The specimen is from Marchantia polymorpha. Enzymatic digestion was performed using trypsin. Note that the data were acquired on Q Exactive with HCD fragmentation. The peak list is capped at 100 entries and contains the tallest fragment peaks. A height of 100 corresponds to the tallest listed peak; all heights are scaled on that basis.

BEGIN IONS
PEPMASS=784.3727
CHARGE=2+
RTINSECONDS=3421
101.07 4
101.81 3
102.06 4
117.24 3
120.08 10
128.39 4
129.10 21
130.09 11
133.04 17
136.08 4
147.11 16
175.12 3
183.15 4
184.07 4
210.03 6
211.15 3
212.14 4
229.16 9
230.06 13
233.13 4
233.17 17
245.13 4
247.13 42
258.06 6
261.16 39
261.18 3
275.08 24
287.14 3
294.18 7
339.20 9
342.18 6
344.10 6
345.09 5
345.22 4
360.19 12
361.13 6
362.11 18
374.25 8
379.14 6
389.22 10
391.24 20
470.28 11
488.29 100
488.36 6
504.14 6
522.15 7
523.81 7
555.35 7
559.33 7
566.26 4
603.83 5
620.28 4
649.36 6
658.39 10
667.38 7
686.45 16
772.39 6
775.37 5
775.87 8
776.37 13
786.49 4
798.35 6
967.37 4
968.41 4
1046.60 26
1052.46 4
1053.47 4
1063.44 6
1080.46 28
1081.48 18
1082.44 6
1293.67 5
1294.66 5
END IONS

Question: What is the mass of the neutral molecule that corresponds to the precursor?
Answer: The neutral mass is 1566.731 Da, from (m/z − 1.00728) × 2.

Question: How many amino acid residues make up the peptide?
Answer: 13 amino acid residues.

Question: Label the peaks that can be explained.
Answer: 147.11 [y1]; 294.18 [y2]; 391.24 [y3]; 488.29 [y4]; 658.39 [y6]; 786.49 [y7]; 1046.60 [y9]; 523.81 [y9(2+)]; 603.83 [y10(2+)]; 1293.67 [y11]; 275.08 [b2]; 362.11 [b3]; 522.15 [b4]; 967.37 [b8]; 1080.46 [b9]; 129.10 [y1-H2O]; 130.09 [y1-NH3]; 470.28 [y4-H2O]; 258.06 [b2-NH3]; 344.10 [b3-H2O]; 345.09 [b3-NH3]; 504.14 [b4-H2O]; 1063.44 [b9-NH3]; 133.04 [a1]; 1052.46 [a9]; 775.37 [p-H2O(2+)]; 775.87 [p-NH3(2+)]; 183.15 [int LP-CO]; 211.15 [int LP]; 245.13 [int PF]; 342.18 [int PPF]; 389.22 [int PYK]; 559.33 [int PYKGL]; 120.08 [F immonium]; 136.08 [Y immonium]; 776.37 [p-NH3(2+)+i]; 1053.47 [a9+i]

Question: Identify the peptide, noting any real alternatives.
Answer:
- C[Carbamidomethyl]NSC[Carbamidomethyl]PYKGLPPFK (99%)

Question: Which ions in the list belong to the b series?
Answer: b2, b3, b4, b8 and b9.

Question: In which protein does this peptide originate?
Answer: Anamorsin homolog (Mp_5g14280, A0AAF6BI97), residues 308 to 320.